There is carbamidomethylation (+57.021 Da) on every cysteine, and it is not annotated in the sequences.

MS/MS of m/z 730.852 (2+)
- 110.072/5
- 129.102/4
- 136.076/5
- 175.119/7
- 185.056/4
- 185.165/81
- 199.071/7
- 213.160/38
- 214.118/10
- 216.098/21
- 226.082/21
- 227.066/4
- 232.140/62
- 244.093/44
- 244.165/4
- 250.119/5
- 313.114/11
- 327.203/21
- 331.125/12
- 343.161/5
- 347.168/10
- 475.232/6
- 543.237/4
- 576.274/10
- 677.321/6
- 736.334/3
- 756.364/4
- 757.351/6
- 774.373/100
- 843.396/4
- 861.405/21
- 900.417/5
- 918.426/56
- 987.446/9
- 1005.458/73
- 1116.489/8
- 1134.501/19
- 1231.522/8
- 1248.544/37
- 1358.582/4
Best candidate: LVNESGSPTTQDGR
Chance of being right: 99%
Share of listed intensity explained: 93%; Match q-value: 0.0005; Source protein: SFRICE_005122 (LOC118275266, A0A2H1W4E4); Protein positions: 207-220; Protein's organism: Spodoptera frugiperda
Peaks accounted for: 175.119 y1 | 185.165 a2 | 213.160 b2 | 214.118 VN internal | 216.098 NE-CO internal | 226.082 NE-H2O internal | 232.140 y2 | 244.093 NE internal | 313.114 NES-H2O internal | 327.203 b3 | 331.125 NES internal | 343.161 VNE internal | 347.168 y3 | 543.237 PTTQD internal | 576.274 y5 | 677.321 y6 | 756.364 y7-H2O | 757.351 y7-NH3 | 774.373 y7 | 843.396 y8-H2O | 861.405 y8 | 900.417 y9-H2O | 918.426 y9 | 987.446 y10-H2O | 1005.458 y10 | 1116.489 y11-H2O | 1134.501 y11 | 1231.522 y12-NH3 | 1248.544 y12

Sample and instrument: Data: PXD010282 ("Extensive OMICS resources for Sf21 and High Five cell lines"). Species in the dataset: Spodoptera frugiperda and Trichoplusia ni. Recorded for this sample: strain: Sf21; material: cells; extract: tryptic peptides, high pH reversed-phase prefractionated; method: MaxQuant Andromeda peak list, HCD FTMS. Protease for the digest: trypsin. These are deconvoluted peaks, so an ion of higher charge, the precursor included, can appear at its 1+ m/z.